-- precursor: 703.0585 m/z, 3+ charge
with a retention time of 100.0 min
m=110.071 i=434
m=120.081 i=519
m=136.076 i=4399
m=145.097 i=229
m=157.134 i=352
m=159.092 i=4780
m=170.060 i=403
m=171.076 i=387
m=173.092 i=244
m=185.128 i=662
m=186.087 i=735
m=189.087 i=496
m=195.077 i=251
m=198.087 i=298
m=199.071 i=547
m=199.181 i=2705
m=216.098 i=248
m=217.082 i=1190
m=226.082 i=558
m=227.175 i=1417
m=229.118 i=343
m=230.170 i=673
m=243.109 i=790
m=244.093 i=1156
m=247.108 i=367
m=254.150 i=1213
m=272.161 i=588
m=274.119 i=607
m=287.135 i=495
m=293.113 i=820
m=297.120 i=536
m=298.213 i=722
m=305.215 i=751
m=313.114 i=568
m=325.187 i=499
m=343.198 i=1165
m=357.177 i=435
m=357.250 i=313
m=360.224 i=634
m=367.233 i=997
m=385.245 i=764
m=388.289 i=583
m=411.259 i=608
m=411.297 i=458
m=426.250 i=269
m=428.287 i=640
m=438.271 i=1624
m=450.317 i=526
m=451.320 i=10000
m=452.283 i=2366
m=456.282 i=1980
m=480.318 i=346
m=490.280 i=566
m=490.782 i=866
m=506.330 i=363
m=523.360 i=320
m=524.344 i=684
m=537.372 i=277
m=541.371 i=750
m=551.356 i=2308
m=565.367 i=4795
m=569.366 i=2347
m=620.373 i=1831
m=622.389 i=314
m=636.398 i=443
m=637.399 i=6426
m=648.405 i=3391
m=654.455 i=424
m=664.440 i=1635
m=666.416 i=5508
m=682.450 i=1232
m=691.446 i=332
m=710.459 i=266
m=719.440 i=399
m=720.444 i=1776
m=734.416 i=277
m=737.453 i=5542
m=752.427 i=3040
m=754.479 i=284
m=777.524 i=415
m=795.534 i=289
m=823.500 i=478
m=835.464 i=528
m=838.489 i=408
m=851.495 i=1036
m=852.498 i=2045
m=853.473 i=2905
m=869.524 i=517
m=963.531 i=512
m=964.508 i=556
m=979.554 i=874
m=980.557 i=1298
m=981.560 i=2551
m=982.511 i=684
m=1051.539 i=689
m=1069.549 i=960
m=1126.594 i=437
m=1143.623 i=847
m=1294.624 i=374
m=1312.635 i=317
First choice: ILGTLALIDQSETDWK(tmtpro)
How sure: very high
Mods: a TMTpro tag on K16; Chemical formula: C89[13C]7H156N20[15N]2O30; Monoisotopic mass: 2106.1533 Da; Intensity explained: 46%; Cleavages seen: 11 of 15; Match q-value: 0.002; Protein match: inorganic diphosphatase (Ppa2, D4A830); Species: Rattus norvegicus
Labelled peaks:
y1 451.320
y2 637.399
y3 752.427
y4 853.473
y5 982.511
y6 1069.549
y8 1312.635
b2 227.175
b4 385.245
b6 569.366
b7 682.450
b8 795.534
y2-NH3 620.373
y3-H2O 734.416
y4-H2O 835.464
y5-H2O 964.508
y6-H2O 1051.539
y8-H2O 1294.624
b4-H2O 367.233
b5-H2O 480.318
b6-H2O 551.356
b7-H2O 664.440
b8-H2O 777.524
a2 199.181
a4 357.250
a6 541.371
a7 654.455
int(LGT-H2O) 254.150
int(LGT) 272.161
int(LAL) 298.213
int(GTLA) 343.198
int(IDQ) 357.177
int(LALI) 411.297
immonium W 159.092
intact tag 305.215

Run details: Organism: Rattus norvegicus. Sample details: material: hippocampus; time: young adult (8 weeks old at start); tmt mix: ethanol gavage and water gavage rats; fraction: 5. The digesting enzyme was trypsin. Source instrument: Q Exactive HF.